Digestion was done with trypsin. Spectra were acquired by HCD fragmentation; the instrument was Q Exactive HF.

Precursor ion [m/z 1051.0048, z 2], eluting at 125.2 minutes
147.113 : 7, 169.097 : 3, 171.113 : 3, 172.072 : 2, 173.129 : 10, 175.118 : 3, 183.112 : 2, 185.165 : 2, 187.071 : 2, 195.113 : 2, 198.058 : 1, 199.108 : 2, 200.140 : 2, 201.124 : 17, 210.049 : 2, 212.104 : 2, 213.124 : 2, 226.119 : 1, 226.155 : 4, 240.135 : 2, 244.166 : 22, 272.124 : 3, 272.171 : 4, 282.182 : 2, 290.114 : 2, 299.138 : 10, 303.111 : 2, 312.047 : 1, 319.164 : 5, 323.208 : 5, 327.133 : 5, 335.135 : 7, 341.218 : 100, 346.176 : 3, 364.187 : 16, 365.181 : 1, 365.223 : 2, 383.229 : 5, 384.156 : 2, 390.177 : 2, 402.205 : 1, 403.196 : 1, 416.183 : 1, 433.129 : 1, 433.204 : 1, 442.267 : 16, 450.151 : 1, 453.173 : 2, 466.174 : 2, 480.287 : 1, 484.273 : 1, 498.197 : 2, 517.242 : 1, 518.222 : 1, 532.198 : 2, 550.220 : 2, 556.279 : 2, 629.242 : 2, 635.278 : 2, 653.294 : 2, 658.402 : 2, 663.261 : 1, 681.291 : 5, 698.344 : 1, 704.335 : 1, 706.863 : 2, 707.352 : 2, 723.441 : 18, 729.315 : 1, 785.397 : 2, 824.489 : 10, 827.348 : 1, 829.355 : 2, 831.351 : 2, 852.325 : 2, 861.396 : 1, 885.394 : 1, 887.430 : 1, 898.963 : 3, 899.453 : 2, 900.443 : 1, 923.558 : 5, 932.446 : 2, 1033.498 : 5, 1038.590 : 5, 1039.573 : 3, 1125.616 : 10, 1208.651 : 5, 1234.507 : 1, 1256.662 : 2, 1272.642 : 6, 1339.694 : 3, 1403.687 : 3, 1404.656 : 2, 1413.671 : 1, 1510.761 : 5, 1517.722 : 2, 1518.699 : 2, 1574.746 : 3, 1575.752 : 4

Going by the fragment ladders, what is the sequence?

The neutral mass calculated from the precursor m/z 1051.0048 and charge 2+ is 2099.995 Da.

y fragments, read from the C-terminus, starting with one water and one proton (19.018):
y1 147.113: +128.095 = K
y2 244.166: +97.053 = P
y3 341.218: +97.052 = P
y4 442.267: +101.049 = T
y ion 723.441: +281.174 = an unassigned stretch
y ion 824.489: +101.048 = T
y ion 923.558: +99.069 = V
y ion 1038.590: +115.032 = D
y ion 1125.616: +87.026 = S
y ion 1272.642: +147.026 = M(+15.99)
y ion 1403.687: +131.045 = M
y ion 1517.722: +114.035 = N
y ion 1574.746: +57.024 = G
MH+ exceeds the last y ion by 526.26, corresponding to an unassigned stretch

b series | from N-terminus | start H+ (1.007):
b2 201.124: +200.117 = tentatively L/I + S, or T + V, order unknown
b3 364.187: +163.063 = Y
b ion 829.355: +465.168 = an unassigned stretch

Across the two ladders, b 364.187 to the complement of y 1574.746: 163.08 = Y

Sequence with mass gaps: {200.117}YYGNMM[+15.9949]SDVT{281.174}TPPK.

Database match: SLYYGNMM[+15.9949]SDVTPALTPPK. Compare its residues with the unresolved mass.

200.117 = SL (calculated 200.116)
281.174 = PAL (calculated 281.174)
Calculated mass 2099.991 Da; observed 2099.995 Da.

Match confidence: 0.95
Not ruled out: SLYYGNM[+15.9949]MSDVTPALTPPK 0.05
Assignments (top candidate):
m/z 341.22: y3
m/z 244.17: y2
m/z 723.44: y7
m/z 201.12: b2
m/z 364.19: b3
m/z 442.27: y4
m/z 824.49: y8
m/z 173.13: a2
m/z 1125.62: y11
m/z 299.14: YY-CO internal
m/z 335.14: YGN internal
m/z 147.11: y1
m/z 1272.64: y12
m/z 923.56: y9
m/z 681.29: b6-NH3
m/z 1510.76: y15-CH4SO
m/z 383.23: TPAL internal
m/z 1038.59: y10
m/z 1208.65: y12-CH4SO
m/z 323.21: y3-H2O
m/z 327.13: YY internal
m/z 1575.75: y15 iso1
m/z 226.16: y2-H2O
m/z 169.10: PA internal
m/z 1403.69: y13
m/z 1574.75: y15
m/z 346.18: b3-H2O
m/z 1339.69: y13-CH4SO
m/z 171.11: TP-CO internal
m/z 199.11: TP internal
m/z 303.11: GNM internal
m/z 384.16: YYG internal
m/z 466.17: YGNM internal
m/z 282.18: PAL internal
m/z 498.20: YYGN internal
m/z 172.07: GN internal
m/z 1517.72: y14
m/z 195.11: PP internal
m/z 183.11: b2-H2O
m/z 829.36: b7
m/z 450.15: GNMM[+15.9949] internal